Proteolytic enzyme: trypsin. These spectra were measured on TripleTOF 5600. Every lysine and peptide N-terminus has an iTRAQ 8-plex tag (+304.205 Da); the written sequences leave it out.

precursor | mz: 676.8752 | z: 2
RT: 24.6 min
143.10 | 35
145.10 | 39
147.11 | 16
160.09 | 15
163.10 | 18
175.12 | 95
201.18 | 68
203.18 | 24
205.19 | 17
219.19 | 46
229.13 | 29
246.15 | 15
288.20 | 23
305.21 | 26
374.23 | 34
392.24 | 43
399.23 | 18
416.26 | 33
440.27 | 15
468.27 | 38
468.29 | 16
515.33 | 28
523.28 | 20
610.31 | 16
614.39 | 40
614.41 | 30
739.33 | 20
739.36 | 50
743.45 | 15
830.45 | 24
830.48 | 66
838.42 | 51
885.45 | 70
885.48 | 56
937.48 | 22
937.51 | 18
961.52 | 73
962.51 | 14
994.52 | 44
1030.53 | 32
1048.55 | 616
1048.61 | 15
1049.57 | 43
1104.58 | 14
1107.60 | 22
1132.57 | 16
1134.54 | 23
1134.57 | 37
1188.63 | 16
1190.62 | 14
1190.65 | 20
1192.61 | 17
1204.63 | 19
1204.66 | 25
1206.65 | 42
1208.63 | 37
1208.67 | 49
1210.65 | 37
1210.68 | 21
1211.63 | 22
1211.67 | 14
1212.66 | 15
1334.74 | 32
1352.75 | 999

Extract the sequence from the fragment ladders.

The 2+ precursor at m/z 676.8752 corresponds to a neutral mass of 1351.736 Da.

y ladder from the C-terminus, baseline water + proton = 19.018:
y1 175.12: +156.10 = R
y2 246.15: +71.03 = A
y4 416.26: +170.11 = maybe A + V, or G + L/I; order not shown
y5 515.33: +99.07 = V
y6 614.39: +99.06 = V
y8 830.48: +216.09 = maybe C + L/I, or D + T, or E + S; order not shown
y9 961.52: +131.04 = M
The whole peptide (MH+) lies 391.22 above the last y ion, matching S with the terminal +304.21

Beginning at a proton (1.007), read the b ions from the N-terminus:
b1 392.24: +391.23 = S with the terminal +304.21
b2 523.28: +131.04 = M
b3 610.31: +87.03 = S
b4 739.36: +129.05 = E
b5 838.42: +99.06 = V
b ion 994.52: +156.10 = maybe R, or G + V; order not shown
b ion 1107.60: +113.08 = L/I
Gap between the last b ion and the whole peptide (MH+, less water): 227.13 = maybe A + R, or L/I + N, or Q + V; order not shown

Across the two ladders, b 994.52 to the complement of y 416.26: 57.03 = G

Matched peptide: SMSEVVGLAR. Calculated mass: 1351.744 Da. Caveat: nothing in these steps tells L from I.

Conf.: very strong
Ions assigned: 175.12 = y1, 246.15 = y2, 416.26 = y4, 515.33 = y5, 614.39 = y6, 743.45 = y7, 830.48 = y8, 961.52 = y9, 392.24 = b1, 523.28 = b2, 610.31 = b3, 739.36 = b4, 838.42 = b5, 937.51 = b6, 994.52 = b7, 1107.60 = b8, 229.13 = y2-NH3, 399.23 = y4-NH3, 1352.75 = prec, 305.21 = intact tag